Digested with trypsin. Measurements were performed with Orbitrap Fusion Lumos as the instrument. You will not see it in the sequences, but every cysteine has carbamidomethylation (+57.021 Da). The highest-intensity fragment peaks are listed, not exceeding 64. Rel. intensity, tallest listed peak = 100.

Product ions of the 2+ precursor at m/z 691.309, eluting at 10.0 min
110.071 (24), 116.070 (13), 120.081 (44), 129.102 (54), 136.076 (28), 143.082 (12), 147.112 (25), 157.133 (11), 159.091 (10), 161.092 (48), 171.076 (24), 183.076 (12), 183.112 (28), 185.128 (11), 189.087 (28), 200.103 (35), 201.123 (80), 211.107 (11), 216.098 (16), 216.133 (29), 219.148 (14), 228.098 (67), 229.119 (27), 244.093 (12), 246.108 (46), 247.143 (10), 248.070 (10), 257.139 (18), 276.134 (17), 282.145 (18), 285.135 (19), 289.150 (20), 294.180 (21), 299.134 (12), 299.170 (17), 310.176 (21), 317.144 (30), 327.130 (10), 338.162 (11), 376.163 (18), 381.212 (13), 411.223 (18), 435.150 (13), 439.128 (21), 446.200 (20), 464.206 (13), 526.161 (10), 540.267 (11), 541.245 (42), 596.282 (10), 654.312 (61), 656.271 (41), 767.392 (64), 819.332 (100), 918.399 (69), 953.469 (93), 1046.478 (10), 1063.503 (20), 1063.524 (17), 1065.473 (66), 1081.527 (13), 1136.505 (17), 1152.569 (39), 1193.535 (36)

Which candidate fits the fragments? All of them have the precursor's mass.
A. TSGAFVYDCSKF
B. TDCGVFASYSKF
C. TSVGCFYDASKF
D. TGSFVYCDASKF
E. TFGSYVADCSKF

A, peptide TSGAFVYDCSKF. Matching b and y ions: 12 for A, 2 for B, 4 for C, 4 for D and 4 for E.

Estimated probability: 0.99
Matched peaks:
120.081	imm. F
136.076	imm. Y
161.092	a2+
171.076	b2-H2O+
189.087	b2+
216.098	internal SGA
216.133	internal SK
219.148	internal FV-CO
228.098	b3-H2O+
246.108	b3+
247.143	internal FV
248.070	internal CS
276.134	internal GAF
289.150	a4+
294.180	y2+
299.134	b4-H2O+
317.144	b4+
376.163	internal CSK
381.212	y3+
439.128	internal YDC
446.200	b5-H2O+
526.161	internal YDCS
541.245	y4+
656.271	y5+
819.332	y6+
918.399	y7+
1065.473	y8+
1136.505	y9+
1193.535	y10+